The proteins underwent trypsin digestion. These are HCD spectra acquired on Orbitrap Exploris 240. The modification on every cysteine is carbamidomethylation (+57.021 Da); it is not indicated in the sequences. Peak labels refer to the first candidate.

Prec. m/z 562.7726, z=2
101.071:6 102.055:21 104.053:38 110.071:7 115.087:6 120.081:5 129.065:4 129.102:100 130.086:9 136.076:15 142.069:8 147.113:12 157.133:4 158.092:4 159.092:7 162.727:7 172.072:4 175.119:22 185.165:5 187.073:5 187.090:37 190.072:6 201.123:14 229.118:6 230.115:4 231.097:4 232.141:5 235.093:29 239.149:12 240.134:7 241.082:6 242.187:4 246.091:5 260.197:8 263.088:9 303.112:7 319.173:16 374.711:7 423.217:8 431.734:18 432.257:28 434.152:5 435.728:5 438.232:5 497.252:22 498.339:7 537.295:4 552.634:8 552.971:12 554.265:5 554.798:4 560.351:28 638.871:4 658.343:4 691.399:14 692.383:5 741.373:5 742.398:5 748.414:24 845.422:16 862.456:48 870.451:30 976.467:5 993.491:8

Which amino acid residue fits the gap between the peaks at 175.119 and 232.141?
Subtraction gives 57.022, which matches the residue mass of glycine (G) (57.021).

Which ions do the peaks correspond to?
* 104.05 = imm M
* 158.09 = y1-NH3
* 172.07 = int(NG)
* 175.12 = y1
* 201.12 = int(LS)
* 232.14 = y2
* 235.09 = a2
* 242.19 = int(KL)
* 246.09 = int(MN)
* 263.09 = b2
* 303.11 = int(MNG)
* 319.17 = y3
* 374.71 = y7++
* 423.22 = y8-NH3++
* 431.73 = y8++
* 432.26 = y4
* 434.15 = b4
* 497.25 = y9++
* 554.27 = precursor-NH3++
* 560.35 = y5
* 691.40 = y6
* 748.41 = y7
* 845.42 = y8-NH3
* 862.46 = y8
* 976.47 = y9-NH3
* 993.49 = y9

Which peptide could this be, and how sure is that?
MMNGMKLSGR [near certain, 99%]

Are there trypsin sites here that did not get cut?
Yes: after K6 (1 in all).

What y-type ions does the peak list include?
y1, y2, y3, y4, y5, y6, y7, y8 and y9.